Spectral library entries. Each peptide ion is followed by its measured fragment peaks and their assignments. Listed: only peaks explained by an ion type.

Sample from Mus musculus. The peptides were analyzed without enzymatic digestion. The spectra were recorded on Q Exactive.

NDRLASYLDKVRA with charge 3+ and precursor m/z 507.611
136.075 100 imm Y
345.223 11 y3+
456.291 4 y4-NH3+
473.319 31 y4+
570.297 7 b5+
571.317 7 y5-NH3+
588.345 60 y5+
629.334 5 b11-H2O++
639.319 10 b6-H2O+
657.330 29 b6+
701.430 27 y6+
792.396 21 a7+
820.392 37 b7+
864.486 8 y7+
1048.502 6 b9+
1291.746 6 y11+
1406.762 4 y12+
1520.815 99 prec+
Confidence: 99%

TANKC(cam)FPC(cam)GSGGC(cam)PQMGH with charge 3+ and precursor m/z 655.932
110.072 31 imm H
120.081 21 imm F
133.043 21 imm C(cam)
145.061 6 int. GS
145.097 60 a2+
173.092 36 b2+
213.100 22 y2+
226.118 22 int. PQ
230.094 10 int. PC(cam)-CO
243.146 11 int. NK
258.090 10 int. PC(cam)
315.111 5 int. PC(cam)G
344.138 25 y3+
357.158 5 int. PQM
402.143 5 int. PC(cam)GS
414.180 6 int. PQMG
455.170 5 y4-NH3+
550.243 13 int. NKC(cam)F
569.248 100 y5+
575.261 13 b5+
705.306 5 b6-NH3+
722.324 23 b6+
786.294 8 y7+
843.317 27 y8+
930.343 14 y9+
987.378 22 y10+
1244.460 28 y12+
1793.663 9 y16+
Confidence: 99%

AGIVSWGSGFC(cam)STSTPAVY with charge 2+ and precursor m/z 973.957
101.072 16 a2+
120.081 69 imm F
133.043 15 imm C(cam)
136.076 60 imm Y
159.092 35 imm W
182.081 22 y1+
242.150 76 b3+
268.166 93 int. PAV
270.145 17 int. TPA
281.150 58 y2+
313.223 23 a4+
341.219 37 b4+
369.215 8 int. TPAV
410.241 8 b5-H2O+
428.252 15 b5+
449.240 100 y4+
550.292 8 y5+
596.322 14 b6-H2O+
614.334 8 b6+
962.482 8 b10+
Confidence: 90%